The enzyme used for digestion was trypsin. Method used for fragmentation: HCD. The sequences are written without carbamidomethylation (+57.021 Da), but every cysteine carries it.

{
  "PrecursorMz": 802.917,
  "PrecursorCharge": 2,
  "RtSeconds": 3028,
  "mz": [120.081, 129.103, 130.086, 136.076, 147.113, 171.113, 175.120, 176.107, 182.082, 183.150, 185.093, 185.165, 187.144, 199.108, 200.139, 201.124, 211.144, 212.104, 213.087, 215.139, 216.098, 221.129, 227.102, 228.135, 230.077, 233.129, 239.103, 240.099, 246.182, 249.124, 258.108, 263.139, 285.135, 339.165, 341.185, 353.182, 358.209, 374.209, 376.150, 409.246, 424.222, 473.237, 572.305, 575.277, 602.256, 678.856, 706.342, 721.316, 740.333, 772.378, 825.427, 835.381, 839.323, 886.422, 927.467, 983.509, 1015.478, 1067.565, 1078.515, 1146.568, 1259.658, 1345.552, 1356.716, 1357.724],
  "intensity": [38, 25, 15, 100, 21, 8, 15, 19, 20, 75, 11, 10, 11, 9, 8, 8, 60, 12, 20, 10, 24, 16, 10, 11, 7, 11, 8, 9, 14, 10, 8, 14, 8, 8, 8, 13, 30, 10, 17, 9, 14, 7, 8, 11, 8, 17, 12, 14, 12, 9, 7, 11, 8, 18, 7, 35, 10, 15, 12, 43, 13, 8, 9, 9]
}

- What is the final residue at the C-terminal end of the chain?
  K, lysine.

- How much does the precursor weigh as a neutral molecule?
  From (m/z − 1.00728) × 2 we get 1603.819 Da.

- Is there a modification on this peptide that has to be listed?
  No.

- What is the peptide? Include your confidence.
  FTPLYGTSTDIYVK
Estimated probability: 99%
Other contenders: none

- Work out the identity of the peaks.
  136.076 imm. Y, 1146.568 y10, 120.081 imm. F, 983.509 y9, 129.103 y1-H2O, 147.113 y1, 678.856 y12^2, 221.129 a2, 130.086 y1-NH3, 246.182 y2, 1259.658 y11, 374.209 PLY internal, 249.124 b2, 409.246 y3, 1357.724 y12+i, 1356.716 y12, 825.427 y7

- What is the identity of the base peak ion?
  mz=136.076; ion=imm. Y; description=the immonium ion of tyrosine

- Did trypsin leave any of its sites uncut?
  No, none.

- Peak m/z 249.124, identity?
  m/z 249.124: b2, the first 2 residues (FT), charge 1+.